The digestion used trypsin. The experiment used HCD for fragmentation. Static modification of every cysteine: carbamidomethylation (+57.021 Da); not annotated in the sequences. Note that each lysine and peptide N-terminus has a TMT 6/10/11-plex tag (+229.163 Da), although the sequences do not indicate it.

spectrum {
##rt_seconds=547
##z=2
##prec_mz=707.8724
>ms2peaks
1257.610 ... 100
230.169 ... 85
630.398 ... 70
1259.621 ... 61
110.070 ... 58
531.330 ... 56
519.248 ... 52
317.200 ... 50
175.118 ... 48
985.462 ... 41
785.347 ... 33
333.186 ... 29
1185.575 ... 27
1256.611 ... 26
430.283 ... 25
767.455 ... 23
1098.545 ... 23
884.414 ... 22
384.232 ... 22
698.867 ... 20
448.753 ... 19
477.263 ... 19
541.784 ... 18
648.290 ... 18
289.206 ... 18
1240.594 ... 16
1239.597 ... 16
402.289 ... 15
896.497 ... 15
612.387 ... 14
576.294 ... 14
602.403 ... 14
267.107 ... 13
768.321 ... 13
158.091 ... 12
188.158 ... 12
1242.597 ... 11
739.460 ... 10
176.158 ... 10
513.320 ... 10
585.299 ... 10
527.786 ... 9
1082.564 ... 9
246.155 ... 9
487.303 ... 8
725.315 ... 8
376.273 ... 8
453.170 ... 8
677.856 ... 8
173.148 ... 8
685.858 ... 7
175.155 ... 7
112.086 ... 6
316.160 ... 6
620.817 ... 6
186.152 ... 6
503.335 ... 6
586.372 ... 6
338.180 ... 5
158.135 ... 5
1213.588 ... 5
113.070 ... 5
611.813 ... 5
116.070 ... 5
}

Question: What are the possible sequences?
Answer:
1. SITVHEGESAR | confident, 99%

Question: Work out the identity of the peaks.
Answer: 175.12 [y1+], 246.16 [y2+], 333.19 [y3+], 519.25 [y5+], 648.29 [y6+], 785.35 [y7+], 884.41 [y8+], 985.46 [y9+], 1098.55 [y10+], 317.20 [b1+], 430.28 [b2+], 531.33 [b3+], 630.40 [b4+], 767.46 [b5+], 384.23 [b5++], 896.50 [b6+], 448.75 [b6++], 477.26 [b7++], 1082.56 [b8+], 541.78 [b8++], 585.30 [b9++], 620.82 [b10++], 158.09 [y1-NH3+], 316.16 [y3-NH3+], 768.32 [y7-NH3+], 513.32 [b3-H2O+], 612.39 [b4-H2O+], 576.29 [b9-H2O++], 611.81 [b10-H2O++], 289.21 [a1+], 402.29 [a2+], 503.34 [a3+], 602.40 [a4+], 739.46 [a5+], 698.87 [p-H2O++], 267.11 [int HE], 338.18 [int TVH], 453.17 [int HEGE], 110.07 [immonium H], 112.09 [immonium R-NH3], 230.17 [cleaved tag]

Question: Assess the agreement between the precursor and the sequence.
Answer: By calculation the m/z is 707.8780, which means an error of -7.9 ppm.

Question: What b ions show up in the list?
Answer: b1, b2, b3, b4, b5, b6, b7, b8, b9 and b10.

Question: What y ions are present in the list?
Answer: y1, y2, y3, y5, y6, y7, y8, y9 and y10.

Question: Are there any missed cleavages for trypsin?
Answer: No.